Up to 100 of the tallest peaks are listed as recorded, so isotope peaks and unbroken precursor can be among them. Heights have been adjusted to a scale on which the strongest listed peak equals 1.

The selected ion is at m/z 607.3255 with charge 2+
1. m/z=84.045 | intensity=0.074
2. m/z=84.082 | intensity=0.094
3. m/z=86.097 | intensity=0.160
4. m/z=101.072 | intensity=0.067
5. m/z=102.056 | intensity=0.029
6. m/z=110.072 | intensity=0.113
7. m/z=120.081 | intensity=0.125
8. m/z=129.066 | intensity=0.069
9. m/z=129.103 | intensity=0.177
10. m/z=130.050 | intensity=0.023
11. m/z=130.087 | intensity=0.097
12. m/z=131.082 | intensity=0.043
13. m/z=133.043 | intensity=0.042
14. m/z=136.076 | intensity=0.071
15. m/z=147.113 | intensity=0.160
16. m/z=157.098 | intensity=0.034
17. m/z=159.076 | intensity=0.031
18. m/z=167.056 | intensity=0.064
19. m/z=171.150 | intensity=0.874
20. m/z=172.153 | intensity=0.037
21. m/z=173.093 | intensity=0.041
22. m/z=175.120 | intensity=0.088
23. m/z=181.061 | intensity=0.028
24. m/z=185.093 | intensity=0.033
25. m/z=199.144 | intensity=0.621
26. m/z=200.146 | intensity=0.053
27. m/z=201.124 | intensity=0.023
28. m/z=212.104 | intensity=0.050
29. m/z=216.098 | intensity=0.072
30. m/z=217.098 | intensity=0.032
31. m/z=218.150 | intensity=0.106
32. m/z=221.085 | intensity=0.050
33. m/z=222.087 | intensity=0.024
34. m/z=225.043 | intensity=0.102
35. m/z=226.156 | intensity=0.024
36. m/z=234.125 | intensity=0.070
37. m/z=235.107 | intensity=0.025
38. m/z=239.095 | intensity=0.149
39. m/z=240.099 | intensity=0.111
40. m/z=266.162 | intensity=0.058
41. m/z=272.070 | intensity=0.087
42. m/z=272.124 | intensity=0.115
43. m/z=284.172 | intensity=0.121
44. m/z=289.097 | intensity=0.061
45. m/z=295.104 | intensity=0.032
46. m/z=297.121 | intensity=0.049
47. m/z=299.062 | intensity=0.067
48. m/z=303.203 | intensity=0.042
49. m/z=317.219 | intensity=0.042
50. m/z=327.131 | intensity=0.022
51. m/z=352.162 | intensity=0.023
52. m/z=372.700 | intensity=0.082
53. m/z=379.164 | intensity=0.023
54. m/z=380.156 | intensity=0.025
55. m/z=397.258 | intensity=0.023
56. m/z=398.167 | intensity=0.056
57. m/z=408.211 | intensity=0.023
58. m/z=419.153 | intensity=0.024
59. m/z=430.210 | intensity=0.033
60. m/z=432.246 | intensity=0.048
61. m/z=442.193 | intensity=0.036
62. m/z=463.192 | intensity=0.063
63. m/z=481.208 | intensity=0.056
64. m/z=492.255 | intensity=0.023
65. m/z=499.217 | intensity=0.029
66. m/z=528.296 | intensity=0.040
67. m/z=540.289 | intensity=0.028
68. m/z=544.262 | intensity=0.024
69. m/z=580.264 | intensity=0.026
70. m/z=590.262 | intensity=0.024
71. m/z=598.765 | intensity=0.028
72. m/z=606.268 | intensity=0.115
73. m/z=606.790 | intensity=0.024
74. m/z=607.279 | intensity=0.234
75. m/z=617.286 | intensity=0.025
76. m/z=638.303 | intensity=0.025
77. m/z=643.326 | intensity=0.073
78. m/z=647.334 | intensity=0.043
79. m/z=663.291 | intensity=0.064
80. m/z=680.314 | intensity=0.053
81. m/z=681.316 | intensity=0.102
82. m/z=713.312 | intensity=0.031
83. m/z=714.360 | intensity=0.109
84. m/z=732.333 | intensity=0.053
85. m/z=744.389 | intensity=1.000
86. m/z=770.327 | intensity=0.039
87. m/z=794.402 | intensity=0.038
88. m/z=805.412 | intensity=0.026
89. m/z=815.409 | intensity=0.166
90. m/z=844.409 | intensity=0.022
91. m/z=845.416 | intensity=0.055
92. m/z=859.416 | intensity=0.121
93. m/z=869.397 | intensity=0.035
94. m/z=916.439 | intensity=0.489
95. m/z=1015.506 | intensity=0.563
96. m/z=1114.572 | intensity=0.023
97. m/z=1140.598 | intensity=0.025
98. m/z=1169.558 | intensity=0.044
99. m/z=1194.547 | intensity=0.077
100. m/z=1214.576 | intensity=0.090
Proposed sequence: VVVGDPSQEGVK
Posterior probability: 99%
Modifications: none
Monoisotopic mass: 1212.6350 Da
Mass error: +1.2 ppm
Bond coverage: 9 of 11
Source protein: Phenylacetic acid degradation bifunctional protein PaaZ (paaZ, A0A7H8UH34)
Position in protein: 322-333
Organism: Enterobacter cloacae
Neutral mass: 1212.636 Da
Annotation:
* 744.389 = y7
* 171.150 = a2
* 199.144 = b2
* 1015.506 = y10
* 916.439 = y9
* 129.103 = y1-H2O
* 147.113 = y1
* 859.416 = y8
* 272.124 = internal VGD
* 130.087 = y1-NH3
* 84.082 = immonium K-NH3
* 372.700 = y7^2+
* 84.045 = immonium E-H2O
* 216.098 = internal SQ
* 101.072 = immonium Q
* 200.146 = b2 M+1
* 432.246 = y4
* 647.334 = y6
* 303.203 = y3
* 172.153 = a2 M+1
* 442.193 = internal PSQE
* 157.098 = internal VG
* 185.093 = internal PS
* 430.210 = y8^2+
* 102.056 = immonium E
* 499.217 = internal PSQEG
* 1114.572 = y11

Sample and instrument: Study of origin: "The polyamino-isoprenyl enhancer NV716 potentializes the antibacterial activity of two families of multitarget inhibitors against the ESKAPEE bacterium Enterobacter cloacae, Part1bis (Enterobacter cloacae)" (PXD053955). The sample originates from Enterobacter cloacae. Sample conditions: strain: ATCC 23355; material: cell lysate; extract: streptavidin enrichment of click-labelled proteins. Enzyme: trypsin. Measurements were performed with Q Exactive Plus as the instrument. Peaks come from MaxQuant's processed lists, in which most multiply charged fragments are given as 1+.